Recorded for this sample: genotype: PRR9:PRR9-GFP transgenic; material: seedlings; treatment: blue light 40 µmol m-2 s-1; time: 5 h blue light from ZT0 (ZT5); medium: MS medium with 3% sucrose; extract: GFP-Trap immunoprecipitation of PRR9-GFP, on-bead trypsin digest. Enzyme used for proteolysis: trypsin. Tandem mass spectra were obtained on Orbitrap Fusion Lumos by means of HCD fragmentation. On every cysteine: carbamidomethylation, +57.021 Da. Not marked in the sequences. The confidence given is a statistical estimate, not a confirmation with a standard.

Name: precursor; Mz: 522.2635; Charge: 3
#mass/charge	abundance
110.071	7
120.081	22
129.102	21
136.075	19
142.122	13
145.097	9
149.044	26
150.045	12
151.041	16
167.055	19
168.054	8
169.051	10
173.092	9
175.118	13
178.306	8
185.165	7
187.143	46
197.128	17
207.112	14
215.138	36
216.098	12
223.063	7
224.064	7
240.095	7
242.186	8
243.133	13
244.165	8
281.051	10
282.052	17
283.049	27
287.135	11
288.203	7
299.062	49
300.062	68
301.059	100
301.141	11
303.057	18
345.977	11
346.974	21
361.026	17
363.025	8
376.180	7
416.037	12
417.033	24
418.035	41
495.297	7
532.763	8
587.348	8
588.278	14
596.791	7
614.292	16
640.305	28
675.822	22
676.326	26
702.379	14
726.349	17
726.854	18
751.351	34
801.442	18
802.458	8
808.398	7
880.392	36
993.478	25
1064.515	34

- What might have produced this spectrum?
  ITASQALEHEYFR
Confidence: firm, 99%

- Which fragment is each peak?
  175.118: y1, 614.292: y4, 751.351: y5, 376.180: y5++, 880.392: y6, 993.478: y7, 1064.515: y8, 532.763: y8++, 596.791: y9++, 640.305: y10++, 675.822: y11++, 726.349: y12++, 215.138: b2, 588.278: y9-NH3++, 197.128: b2-H2O, 187.143: a2, 287.135: internal ASQ, 110.071: H immonium, 120.081: F immonium, 136.075: Y immonium, 676.326: y11++ 13C, 726.854: y12++ 13C